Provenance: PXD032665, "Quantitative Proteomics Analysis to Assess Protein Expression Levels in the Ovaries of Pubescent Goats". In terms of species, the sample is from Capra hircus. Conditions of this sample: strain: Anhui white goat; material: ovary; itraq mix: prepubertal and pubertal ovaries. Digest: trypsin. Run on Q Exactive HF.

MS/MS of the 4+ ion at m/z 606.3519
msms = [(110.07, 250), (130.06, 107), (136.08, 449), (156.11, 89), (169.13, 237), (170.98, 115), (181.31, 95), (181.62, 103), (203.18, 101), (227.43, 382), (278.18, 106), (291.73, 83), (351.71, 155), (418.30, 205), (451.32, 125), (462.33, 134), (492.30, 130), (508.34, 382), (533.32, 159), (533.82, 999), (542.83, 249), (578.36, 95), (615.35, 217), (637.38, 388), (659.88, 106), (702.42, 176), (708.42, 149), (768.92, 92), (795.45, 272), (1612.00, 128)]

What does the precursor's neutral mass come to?
2421.378 Da, i.e. (m/z − 1.00728) × 4.

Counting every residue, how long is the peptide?
Peptide length = 16 residues.

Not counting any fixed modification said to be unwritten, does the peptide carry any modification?
Yes. Modification entry: an iTRAQ 8-plex tag on the N-terminus, carbamidomethylation on E15 and an iTRAQ 8-plex tag on K16.

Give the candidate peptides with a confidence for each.
(itraq8)-IHFPLATYAPVISAE(cam)K(itraq8), 90%

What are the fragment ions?
  110.07 H immonium
  136.08 Y immonium
  278.18 b2(2+)
  351.71 b3(2+)
  418.30 b1
  451.32 y1
  492.30 b6(2+)
  533.82 b7-18(2+)
  542.83 b7(2+)
  615.35 b8-18(2+)
  637.38 y2
  659.88 b9(2+)
  702.42 b3
  708.42 y3
  795.45 y4